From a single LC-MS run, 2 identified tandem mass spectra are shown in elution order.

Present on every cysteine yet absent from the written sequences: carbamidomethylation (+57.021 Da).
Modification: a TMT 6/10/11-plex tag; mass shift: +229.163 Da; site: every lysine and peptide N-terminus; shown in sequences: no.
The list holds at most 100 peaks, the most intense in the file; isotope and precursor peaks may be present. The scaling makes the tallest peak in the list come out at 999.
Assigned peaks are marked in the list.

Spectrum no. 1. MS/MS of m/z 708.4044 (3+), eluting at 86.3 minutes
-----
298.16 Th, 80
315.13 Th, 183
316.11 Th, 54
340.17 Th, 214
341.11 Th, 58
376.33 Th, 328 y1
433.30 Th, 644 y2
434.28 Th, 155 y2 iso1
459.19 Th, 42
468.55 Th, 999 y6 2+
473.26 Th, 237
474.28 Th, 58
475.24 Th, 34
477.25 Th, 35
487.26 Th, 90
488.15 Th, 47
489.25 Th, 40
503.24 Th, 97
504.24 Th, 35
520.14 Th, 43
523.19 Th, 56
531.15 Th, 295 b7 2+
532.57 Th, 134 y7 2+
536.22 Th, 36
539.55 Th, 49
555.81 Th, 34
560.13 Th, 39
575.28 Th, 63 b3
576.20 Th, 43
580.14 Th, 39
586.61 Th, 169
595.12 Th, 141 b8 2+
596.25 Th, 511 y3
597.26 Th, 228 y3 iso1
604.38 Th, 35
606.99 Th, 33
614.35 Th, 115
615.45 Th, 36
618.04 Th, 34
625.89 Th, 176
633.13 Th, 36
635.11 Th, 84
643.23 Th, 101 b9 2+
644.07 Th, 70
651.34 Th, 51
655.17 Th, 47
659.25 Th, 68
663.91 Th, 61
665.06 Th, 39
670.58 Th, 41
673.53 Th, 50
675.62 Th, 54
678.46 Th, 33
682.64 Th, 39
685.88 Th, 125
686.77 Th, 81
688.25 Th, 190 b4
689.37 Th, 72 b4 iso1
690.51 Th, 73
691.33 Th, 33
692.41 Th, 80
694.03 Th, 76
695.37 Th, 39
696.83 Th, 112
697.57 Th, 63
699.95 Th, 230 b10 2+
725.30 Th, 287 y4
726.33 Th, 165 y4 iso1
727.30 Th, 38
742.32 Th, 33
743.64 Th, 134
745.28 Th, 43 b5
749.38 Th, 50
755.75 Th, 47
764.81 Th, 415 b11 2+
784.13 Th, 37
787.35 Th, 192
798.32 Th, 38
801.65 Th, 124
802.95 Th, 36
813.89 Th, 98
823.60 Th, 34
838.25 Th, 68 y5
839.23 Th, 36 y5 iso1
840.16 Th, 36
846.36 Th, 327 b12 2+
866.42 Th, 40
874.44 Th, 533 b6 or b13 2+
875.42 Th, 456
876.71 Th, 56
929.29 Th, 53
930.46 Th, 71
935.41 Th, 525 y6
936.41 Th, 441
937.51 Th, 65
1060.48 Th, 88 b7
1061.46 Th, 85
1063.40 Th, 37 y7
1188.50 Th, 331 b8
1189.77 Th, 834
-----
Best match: VFVLGEWQPIEYGK, probability 0.99
Modified residues: only the fixed ones
Molecular formula: C97[13C]8H157N19[15N]2O25
Theoretical neutral mass: 2122.1869 Da
Precursor mass error: +2.1 ppm
Protein's organism: Homo sapiens
Peptide ends: one end was not made by the enzyme
Stretches of unproven order: V1-V3, E6-W7

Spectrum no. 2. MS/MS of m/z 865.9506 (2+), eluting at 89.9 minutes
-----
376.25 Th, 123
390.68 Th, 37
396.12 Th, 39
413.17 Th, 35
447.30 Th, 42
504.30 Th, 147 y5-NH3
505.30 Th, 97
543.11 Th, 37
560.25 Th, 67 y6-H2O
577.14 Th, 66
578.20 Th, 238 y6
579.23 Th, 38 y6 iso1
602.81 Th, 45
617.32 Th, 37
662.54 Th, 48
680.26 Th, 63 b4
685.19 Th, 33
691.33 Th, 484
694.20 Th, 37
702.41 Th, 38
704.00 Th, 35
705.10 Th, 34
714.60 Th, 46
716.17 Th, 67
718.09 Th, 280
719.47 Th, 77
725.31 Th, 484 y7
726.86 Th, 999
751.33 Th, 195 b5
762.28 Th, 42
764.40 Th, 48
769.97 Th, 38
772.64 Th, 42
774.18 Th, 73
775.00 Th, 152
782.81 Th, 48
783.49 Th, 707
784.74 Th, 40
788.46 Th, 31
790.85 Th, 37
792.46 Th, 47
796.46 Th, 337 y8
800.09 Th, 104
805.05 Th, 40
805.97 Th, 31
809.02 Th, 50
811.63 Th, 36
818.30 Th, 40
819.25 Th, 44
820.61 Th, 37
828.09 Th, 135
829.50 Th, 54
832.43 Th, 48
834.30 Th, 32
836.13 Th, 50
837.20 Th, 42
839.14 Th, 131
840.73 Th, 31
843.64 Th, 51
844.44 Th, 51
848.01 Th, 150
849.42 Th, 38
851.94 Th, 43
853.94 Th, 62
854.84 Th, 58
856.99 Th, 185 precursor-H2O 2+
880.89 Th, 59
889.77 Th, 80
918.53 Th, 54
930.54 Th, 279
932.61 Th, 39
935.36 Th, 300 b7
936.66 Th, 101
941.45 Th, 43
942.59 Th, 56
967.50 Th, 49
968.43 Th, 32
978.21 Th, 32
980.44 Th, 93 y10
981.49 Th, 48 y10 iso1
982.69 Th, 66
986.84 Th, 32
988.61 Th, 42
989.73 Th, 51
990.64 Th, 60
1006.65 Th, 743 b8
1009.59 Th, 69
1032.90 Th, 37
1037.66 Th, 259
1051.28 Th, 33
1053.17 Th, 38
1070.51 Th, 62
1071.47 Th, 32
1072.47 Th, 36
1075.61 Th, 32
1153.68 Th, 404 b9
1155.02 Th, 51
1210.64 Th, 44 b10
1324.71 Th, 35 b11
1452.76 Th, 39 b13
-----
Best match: AYSEALAAFGNGALF, probability 0.99
Modified residues: only the fixed ones
Molecular formula: C78[13C]4H120N17[15N]O23
Theoretical neutral mass: 1729.8878 Da
Precursor mass error: -0.7 ppm
Protein's organism: Homo sapiens
Peptide ends: one end was not made by the enzyme
Stretches of unproven order: A1-E4, L6-A7, G12-A13, L14-F15

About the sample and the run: The material is from Homo sapiens. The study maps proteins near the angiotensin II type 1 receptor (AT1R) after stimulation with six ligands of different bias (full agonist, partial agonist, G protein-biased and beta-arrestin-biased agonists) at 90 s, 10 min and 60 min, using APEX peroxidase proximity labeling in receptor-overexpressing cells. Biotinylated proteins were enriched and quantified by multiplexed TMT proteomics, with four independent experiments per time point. For digestion, trypsin was used. Fragmentation was done with CID. Fragment tolerance: 0.5 m/z.